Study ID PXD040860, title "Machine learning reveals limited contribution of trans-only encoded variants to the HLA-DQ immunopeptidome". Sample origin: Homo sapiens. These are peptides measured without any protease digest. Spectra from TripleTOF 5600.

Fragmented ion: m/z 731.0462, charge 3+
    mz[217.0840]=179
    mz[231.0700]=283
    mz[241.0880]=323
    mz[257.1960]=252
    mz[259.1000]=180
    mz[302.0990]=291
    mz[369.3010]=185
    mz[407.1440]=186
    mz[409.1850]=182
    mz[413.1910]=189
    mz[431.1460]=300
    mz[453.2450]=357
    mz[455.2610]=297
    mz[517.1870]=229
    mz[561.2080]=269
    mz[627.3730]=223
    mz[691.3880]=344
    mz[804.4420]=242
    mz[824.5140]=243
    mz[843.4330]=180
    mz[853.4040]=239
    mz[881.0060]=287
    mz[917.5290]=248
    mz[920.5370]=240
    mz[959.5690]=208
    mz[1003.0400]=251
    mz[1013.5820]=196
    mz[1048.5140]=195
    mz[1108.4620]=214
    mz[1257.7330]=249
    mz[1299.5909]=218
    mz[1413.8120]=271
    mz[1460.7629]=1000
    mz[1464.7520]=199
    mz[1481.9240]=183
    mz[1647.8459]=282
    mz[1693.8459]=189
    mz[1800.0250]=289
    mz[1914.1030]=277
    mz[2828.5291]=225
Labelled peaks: y12 (1413.8120), y15^2 (881.0060), y17^2 (1003.0400), b3 (302.0990), b4 (431.1460), b13 (1460.7629), y2-H2O (259.1000)
Shortlist: {"ADDELSFKRGDILKVLNEE": "90%"}
Molecular formula: C95H155N25O34; Calculated monoisotopic mass: 2190.1168 Da; Intensity explained: 25%; Cleavages seen: 5 of 18; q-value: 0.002; Protein: Growth factor receptor-bound protein 2 (GRB2, P62993); Location: 13-31; Organism: Homo sapiens